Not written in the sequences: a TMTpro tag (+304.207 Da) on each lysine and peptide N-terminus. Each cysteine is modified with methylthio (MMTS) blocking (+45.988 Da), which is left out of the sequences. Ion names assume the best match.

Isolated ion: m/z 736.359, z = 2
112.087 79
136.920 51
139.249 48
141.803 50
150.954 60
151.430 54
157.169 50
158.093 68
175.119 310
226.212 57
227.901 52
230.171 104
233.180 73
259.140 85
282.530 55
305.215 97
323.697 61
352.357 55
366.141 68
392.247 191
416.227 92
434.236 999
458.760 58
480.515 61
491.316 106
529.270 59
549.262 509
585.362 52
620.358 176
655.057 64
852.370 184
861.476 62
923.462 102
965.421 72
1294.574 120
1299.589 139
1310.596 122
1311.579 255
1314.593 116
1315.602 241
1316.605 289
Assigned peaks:
112.087 immonium R-NH3
158.093 y1-NH3+
175.119 y1+
259.140 y2-NH3+
305.215 cleaved tag
392.247 b1+
416.227 y4-H2O+
434.236 y4+
491.316 b2+
549.262 y5+
620.358 b3+
852.370 y8+
923.462 b6+
Putative peptide: SVETSDDGTTR (confidence 99%)
Calculated monoisotopic mass: 1470.7123 Da
Share of listed intensity explained: 54%
Cleavages seen: 6 of 10
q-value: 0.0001
Protein's organism: Homo sapiens
Neutral mass: 1470.703 Da
Stretches of unproven order: T4-D6, G8-T10

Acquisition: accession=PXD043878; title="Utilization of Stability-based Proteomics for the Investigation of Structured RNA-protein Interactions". Source organism: Homo sapiens. Sample details: strain: LNCaP; material: nuclear lysate. The enzyme used for digestion was trypsin. Which instrument and fragmentation? Orbitrap Exploris 480 and HCD.